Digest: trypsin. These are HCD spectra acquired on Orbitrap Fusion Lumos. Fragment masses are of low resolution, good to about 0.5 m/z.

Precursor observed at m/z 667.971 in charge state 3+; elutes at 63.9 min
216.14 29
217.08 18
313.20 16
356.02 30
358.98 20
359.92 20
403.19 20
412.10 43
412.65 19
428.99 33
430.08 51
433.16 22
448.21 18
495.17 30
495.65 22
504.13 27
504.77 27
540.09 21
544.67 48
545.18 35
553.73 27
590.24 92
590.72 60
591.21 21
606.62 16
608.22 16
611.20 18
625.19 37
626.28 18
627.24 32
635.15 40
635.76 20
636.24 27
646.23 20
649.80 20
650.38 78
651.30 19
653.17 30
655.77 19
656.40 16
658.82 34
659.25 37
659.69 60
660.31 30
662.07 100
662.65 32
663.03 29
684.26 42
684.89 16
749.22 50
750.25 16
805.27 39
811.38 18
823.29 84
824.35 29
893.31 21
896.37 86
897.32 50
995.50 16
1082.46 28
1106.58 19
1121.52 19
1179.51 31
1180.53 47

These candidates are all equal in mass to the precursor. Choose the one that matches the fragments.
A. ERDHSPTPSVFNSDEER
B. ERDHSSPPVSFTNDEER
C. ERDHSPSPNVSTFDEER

Select A (ERDHSPTPSVFNSDEER). In terms of matched b and y ions, the counts are 19 for A, 6 for B and 4 for C.

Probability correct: 0.99
Peaks accounted for: 313.20 -> b5++ | 412.10 -> b7++ | 433.16 -> y3 | 495.17 -> b9-H2O++ | 504.13 -> b9++ | 553.73 -> b10++ | 590.24 -> y10++ | 608.22 -> b5-NH3 | 625.19 -> b5 | 626.28 -> b5 iso1 | 627.24 -> b11++ | 635.15 -> y5 | 662.07 -> precursor-H2O+++ | 684.26 -> b12++ | 749.22 -> y6 | 750.25 -> y6 iso1 | 805.27 -> b7-H2O | 823.29 -> b7 | 824.35 -> b7 iso1 | 896.37 -> y7 | 897.32 -> y7 iso1 | 995.50 -> y8 | 1082.46 -> y9 | 1106.58 -> b10 | 1179.51 -> y10